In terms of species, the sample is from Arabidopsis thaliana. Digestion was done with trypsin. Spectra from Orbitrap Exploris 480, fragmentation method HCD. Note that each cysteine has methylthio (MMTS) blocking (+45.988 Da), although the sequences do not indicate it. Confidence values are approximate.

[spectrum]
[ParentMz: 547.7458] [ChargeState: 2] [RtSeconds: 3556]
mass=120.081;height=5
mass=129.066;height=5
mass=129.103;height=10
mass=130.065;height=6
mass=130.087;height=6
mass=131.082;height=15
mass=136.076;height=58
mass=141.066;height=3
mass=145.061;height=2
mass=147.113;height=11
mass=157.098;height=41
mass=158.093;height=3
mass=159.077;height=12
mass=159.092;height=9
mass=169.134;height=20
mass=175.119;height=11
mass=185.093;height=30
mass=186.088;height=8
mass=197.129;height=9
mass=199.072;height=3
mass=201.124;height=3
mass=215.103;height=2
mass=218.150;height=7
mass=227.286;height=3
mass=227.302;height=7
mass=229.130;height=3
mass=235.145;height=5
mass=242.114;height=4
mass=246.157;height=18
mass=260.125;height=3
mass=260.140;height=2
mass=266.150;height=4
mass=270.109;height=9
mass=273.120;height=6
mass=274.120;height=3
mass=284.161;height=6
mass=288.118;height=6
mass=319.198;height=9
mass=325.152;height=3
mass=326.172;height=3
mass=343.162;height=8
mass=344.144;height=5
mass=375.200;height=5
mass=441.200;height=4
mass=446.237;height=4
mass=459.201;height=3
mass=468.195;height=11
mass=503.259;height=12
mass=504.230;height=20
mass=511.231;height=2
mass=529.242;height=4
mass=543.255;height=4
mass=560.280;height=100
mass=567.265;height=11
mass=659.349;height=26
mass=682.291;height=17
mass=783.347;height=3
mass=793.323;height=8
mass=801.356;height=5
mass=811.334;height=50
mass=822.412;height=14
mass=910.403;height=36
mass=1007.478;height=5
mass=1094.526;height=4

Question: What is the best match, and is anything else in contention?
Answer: SPVEDVCTAK
Probability correct: 0.99

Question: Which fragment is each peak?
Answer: 147.11 = y1, 218.15 = y2, 319.20 = y3, 468.20 = y4, 567.27 = y5, 682.29 = y6, 811.33 = y7, 910.40 = y8, 504.23 = y9++, 185.09 = b2, 284.16 = b3, 129.10 = y1-H2O, 130.09 = y1-NH3, 201.12 = y2-NH3, 793.32 = y7-H2O, 266.15 = b3-H2O, 157.10 = a2, 326.17 = int. PVE, 344.14 = int. VED, 441.20 = int. PVED